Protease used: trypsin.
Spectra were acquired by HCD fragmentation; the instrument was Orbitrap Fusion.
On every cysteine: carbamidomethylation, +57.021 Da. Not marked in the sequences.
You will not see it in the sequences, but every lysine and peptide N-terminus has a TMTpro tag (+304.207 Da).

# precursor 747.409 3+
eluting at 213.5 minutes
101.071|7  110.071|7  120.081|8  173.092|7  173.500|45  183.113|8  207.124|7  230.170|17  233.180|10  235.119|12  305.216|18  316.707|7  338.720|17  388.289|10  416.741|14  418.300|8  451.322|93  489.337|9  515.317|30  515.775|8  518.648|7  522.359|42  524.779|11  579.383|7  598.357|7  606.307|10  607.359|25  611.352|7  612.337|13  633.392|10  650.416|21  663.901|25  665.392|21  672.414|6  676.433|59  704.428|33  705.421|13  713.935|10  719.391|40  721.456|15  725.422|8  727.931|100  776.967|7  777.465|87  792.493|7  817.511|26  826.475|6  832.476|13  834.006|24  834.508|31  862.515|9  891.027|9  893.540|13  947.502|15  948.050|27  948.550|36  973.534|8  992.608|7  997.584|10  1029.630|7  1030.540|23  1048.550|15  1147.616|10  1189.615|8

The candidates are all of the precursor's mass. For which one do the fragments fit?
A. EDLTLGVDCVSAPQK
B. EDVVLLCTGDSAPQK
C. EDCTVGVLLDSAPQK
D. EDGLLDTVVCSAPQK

Option: D; peptide: EDGLLDTVVCSAPQK. In terms of matched b and y ions, the counts are 6 for A, 5 for B, 5 for C and 11 for D.

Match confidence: 99%
Labelled peaks:
  451.32 y1
  676.43 y3
  719.39 b4
  834.51 y5
  1030.54 b7-H2O
  305.22 whole tag
  338.72 y3++
  1048.55 b7
  947.50 b6
  832.48 b5
  606.31 b3
  1147.62 b8
  101.07 imm Q
  579.38 y2
Another precursor seems to contribute: EKYPSLQVIGGNVVTAAQAK (4+, m/z 747.20): y2 522.36, y3 650.42, y4 721.46, y5 792.49, y6 893.54, y7 992.61, b3 1029.63